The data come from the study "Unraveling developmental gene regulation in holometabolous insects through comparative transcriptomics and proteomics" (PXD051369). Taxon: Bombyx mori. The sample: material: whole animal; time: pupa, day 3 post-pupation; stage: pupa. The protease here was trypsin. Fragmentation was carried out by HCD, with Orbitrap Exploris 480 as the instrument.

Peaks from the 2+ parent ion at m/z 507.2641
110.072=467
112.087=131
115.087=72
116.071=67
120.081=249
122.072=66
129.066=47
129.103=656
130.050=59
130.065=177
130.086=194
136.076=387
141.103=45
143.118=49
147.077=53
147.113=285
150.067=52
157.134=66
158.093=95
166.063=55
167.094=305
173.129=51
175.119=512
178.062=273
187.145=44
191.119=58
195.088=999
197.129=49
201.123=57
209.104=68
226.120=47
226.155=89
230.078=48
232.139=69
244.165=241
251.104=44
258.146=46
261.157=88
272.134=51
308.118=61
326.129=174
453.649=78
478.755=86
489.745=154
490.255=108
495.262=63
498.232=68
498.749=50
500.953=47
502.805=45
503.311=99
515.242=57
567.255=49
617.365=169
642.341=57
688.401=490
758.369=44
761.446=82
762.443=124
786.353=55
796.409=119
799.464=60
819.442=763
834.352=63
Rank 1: GHMATIVER
Confidence: near certain
Close rivals: n/a
Mods: none
Explained intensity: 45%
Bond coverage: 5 of 8
Precursor neutral mass: 1012.514 Da
Order not fixed by the main ion series: T5-E8
Marked peaks: 110.072 [immonium H] | 112.087 [immonium R-NH3] | 158.093 [y1-NH3] | 167.094 [a2] | 175.119 [y1] | 195.088 [b2] | 308.118 [b3-H2O] | 326.129 [b3] | 478.755 [y8 2+] | 498.749 [precursor-NH3 2+] | 617.365 [y5] | 688.401 [y6] | 819.442 [y7]